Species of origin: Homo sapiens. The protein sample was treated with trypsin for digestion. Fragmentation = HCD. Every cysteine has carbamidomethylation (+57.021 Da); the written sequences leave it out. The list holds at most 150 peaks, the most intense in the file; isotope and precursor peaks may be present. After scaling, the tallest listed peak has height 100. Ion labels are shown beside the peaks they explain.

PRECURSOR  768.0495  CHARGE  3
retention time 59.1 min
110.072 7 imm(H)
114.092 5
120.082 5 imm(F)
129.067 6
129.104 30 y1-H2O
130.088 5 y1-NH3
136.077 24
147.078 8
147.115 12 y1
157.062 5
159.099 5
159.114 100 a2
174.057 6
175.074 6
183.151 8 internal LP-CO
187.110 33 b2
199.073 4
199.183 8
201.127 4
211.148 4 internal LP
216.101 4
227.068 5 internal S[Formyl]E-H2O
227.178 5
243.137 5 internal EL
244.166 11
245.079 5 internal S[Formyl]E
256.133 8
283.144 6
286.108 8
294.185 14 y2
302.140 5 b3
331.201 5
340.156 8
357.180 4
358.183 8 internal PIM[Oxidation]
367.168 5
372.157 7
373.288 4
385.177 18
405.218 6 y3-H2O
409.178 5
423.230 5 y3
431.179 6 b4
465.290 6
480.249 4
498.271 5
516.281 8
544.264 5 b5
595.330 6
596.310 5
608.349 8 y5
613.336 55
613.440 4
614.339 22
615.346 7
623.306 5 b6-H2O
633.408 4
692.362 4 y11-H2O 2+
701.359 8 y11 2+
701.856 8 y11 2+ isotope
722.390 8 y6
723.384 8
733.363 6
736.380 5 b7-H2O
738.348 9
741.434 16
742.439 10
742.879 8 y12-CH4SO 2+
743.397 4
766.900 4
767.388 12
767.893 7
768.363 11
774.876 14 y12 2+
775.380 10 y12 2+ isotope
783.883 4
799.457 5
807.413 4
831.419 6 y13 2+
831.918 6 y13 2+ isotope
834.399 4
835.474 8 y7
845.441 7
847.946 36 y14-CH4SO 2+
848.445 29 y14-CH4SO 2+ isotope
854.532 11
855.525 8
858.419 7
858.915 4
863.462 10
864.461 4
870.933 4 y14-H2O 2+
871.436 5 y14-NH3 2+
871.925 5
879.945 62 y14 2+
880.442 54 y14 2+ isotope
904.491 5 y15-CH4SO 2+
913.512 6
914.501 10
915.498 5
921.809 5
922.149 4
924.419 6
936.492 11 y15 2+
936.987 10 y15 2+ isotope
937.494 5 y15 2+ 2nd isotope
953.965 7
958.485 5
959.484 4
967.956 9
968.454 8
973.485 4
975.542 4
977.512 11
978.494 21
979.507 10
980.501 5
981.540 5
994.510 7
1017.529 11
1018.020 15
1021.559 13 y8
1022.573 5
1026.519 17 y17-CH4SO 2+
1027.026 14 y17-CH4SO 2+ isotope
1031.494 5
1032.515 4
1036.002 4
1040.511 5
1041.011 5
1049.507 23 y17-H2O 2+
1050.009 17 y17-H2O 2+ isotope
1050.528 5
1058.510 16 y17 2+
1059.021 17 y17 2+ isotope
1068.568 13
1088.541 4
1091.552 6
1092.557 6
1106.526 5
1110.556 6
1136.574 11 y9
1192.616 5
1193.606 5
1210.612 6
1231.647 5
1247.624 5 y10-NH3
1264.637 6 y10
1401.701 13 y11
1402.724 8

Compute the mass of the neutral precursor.
Result 2301.127 Da; calc: (m/z − 1.00728) × 3.

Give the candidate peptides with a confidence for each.
SVS[Formyl]ELPIM[Oxidation]HQDWLNGKEFK (prob. 85%)

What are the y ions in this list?
y1, y2, y3, y5, y6, y7, y8, y9, y10, y11, y12, y13, y14, y15 and y17.

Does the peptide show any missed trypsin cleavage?
1 missed, following K16.

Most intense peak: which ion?
At m/z 159.114: a2, corresponding to the first 2 residues (SV), charge 1+, minus CO.